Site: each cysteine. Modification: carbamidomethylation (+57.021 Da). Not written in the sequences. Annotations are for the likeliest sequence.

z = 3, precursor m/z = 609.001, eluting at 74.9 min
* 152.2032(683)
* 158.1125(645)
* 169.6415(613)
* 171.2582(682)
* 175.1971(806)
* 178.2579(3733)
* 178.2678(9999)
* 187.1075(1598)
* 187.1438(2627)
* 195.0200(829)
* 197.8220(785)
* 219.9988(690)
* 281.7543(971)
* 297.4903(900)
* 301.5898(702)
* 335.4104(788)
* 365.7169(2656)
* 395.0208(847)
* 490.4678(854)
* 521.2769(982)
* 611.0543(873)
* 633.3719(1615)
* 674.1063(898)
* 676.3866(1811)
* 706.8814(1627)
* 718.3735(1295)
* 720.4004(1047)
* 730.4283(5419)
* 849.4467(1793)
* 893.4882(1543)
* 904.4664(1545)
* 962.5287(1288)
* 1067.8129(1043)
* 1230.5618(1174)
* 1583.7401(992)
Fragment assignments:
| m/z | ion |
|---|---|
| 633.3719 | y(5) |
| 730.4283 | y(6) +P |
| 365.7169 | y(6)^2 |
| 893.4882 | y(7) +Y |
| 706.8814 | y(12)^2 |
| 187.1438 | a(2) |
Proposed peptide: TLPTPPPEVYPTMLLR
Match confidence: probable
Modifications: none | Calculated mass: 1823.9855 Da | Matched intensity: 27% | Bonds covered: 4 of 15 | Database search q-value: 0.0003 | Precursor neutral mass: 1823.981 Da | Stretches of unproven order: T1-T4, P5-V9, T12-R16

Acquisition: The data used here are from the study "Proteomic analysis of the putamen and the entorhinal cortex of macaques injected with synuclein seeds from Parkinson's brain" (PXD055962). Proteolysis was carried out with trypsin. The fragmentation method was HCD, and the measurements were made on Orbitrap Fusion Lumos.